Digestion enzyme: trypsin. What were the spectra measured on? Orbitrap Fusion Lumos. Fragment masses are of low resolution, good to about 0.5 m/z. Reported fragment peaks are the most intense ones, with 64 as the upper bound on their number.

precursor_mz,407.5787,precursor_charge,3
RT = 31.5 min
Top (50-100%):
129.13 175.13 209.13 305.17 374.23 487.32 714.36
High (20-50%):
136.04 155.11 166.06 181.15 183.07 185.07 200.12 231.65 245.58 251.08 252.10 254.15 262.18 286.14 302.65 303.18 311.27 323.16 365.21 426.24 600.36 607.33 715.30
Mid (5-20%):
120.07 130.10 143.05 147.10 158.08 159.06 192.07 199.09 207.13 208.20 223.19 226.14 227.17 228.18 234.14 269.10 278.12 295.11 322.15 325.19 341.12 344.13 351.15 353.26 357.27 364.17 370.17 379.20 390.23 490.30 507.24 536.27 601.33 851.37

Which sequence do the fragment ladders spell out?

Precursor: m/z 407.5787; charge: 3+; neutral mass: 1219.714 Da.

With water plus a proton (19.018) as the starting point, the y ladder from the C-terminus reads:
y1 175.13: +156.11 = R
y2 303.18: +128.05 = K/Q
y3 374.23: +71.05 = A
y4 487.32: +113.09 = L/I
y5 600.36: +113.04 = L/I
y6 714.36: +114.00 = N
Subtracting the last y ion from MH+: 506.36 = a gap, not read here

b series, reading in from the N-terminus, initial value a proton (1.007):
b2 200.12: +199.11 = a gap that fits A + K/Q (order open)
b4 370.17: +170.05 = a gap that fits A + V, or G + L/I (order open)
b5 507.24: +137.07 = H

Combined: <199.11><170.05>HNLLA(K/Q)R. These steps give only the mass of each gap. L stands for leucine or isoleucine, which have the same mass.

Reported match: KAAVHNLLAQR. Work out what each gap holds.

199.11: KA, 199.132 by calculation
170.05: AV, 170.106 by calculation
Its calculated mass is 1219.715 Da, and the precursor gives 1219.714.

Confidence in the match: firm
Ion assignments: y1 = 175.13, y2 = 303.18, y3 = 374.23, y4 = 487.32, y5 = 600.36, y6 = 714.36, y7²⁺ = 426.24, b2 = 200.12, b3²⁺ = 136.04, b4 = 370.17, b5 = 507.24, b5²⁺ = 254.15, b6²⁺ = 311.27, y1-NH3 = 158.08, y2-NH3 = 286.14, b2-NH3 = 183.07, b4-NH3 = 353.26, y5+i = 601.33, y6+i = 715.30